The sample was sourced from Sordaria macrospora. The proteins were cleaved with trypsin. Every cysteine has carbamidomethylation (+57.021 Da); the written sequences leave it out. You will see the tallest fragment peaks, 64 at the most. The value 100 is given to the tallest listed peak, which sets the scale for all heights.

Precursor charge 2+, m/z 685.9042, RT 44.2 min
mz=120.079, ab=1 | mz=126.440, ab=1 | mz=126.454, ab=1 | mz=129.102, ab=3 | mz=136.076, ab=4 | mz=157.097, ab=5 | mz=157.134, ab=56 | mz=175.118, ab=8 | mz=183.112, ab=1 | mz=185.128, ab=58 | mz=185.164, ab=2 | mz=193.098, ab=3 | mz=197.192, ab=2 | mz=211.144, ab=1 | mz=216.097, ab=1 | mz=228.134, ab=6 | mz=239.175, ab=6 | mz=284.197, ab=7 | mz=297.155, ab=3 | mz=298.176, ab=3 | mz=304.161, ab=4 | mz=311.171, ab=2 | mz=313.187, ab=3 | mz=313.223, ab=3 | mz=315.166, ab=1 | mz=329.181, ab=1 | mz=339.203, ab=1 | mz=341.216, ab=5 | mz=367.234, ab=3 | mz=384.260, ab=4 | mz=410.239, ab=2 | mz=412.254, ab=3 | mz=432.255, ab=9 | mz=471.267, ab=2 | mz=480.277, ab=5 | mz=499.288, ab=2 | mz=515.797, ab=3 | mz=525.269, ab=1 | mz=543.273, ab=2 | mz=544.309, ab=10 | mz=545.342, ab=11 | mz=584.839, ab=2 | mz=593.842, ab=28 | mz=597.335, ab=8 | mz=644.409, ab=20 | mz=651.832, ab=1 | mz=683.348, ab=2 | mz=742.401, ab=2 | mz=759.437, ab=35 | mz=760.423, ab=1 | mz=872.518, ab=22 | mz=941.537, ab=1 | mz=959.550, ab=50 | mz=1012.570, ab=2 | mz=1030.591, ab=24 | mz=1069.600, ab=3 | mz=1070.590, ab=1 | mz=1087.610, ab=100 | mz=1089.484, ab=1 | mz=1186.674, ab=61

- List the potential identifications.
  AIVGASLDVIKER (0.99)

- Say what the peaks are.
  129.10 [int(VG-CO)]; 157.10 [int(VG)]; 157.13 [a2+]; 175.12 [y1+]; 185.13 [b2+]; 216.10 [int(GAS)]; 228.13 [int(VGA)]; 284.20 [b3+]; 304.16 [y2+]; 313.22 [a4+]; 315.17 [int(VGAS)]; 329.18 [int(GASL)]; 341.22 [b4+]; 384.26 [a5+]; 412.25 [b5+]; 432.26 [y3+]; 480.28 [y8++]; 499.29 [b6+]; 515.80 [y9++]; 544.31 [y10++]; 545.34 [y4+]; 584.84 [y11-H2O++]; 593.84 [y11++]; 644.41 [y5+]; 742.40 [y6-NH3+]; 759.44 [y6+]; 872.52 [y7+]; 941.54 [y8-H2O+]; 959.55 [y8+]; 1012.57 [y9-H2O+]; 1030.59 [y9+]; 1069.60 [y10-H2O+]; 1070.59 [y10-NH3+]; 1087.61 [y10+]; 1186.67 [y11+]

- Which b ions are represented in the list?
  b2, b3, b4, b5 and b6.